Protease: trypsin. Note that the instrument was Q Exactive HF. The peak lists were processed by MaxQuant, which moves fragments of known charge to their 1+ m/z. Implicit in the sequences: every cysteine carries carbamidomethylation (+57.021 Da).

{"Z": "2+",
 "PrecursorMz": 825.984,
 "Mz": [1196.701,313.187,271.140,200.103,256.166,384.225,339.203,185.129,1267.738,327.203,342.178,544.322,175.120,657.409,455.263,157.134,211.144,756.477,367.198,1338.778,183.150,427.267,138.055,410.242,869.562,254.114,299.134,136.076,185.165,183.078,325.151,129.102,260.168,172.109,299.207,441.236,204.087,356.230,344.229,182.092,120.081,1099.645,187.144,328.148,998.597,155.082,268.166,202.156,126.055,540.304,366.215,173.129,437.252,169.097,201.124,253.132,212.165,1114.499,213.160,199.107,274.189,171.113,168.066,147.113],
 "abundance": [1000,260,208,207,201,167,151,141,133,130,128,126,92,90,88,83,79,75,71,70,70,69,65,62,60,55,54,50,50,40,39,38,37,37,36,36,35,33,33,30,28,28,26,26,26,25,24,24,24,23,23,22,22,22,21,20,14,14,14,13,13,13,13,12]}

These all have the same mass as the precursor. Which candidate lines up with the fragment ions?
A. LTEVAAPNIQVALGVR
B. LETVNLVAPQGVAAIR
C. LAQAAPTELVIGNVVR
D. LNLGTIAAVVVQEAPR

(C)
Matched fragment ions of the b and y series: 2 for A, 1 for B, 15 for C and 1 for D.

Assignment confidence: confident
Matched peaks:
157.13	a2
169.10	AP internal
171.11	IG internal
172.11	AQ-CO internal
175.12	y1
185.13	b2
185.17	LV-CO internal
199.11	PT internal
200.10	AQ internal
213.16	LV internal
271.14	AQA internal
274.19	y2
313.19	b3
328.15	PTE internal
342.18	AQAA internal
356.23	y3-NH3
366.22	b4-H2O
367.20	b4-NH3
384.23	b4
427.27	a5
437.25	b5-H2O
441.24	PTEL internal
455.26	b5
540.30	PTELV internal
544.32	y5
657.41	y6
756.48	y7
869.56	y8
998.60	y9
1099.65	y10
1196.70	y11
1267.74	y12
1338.78	y13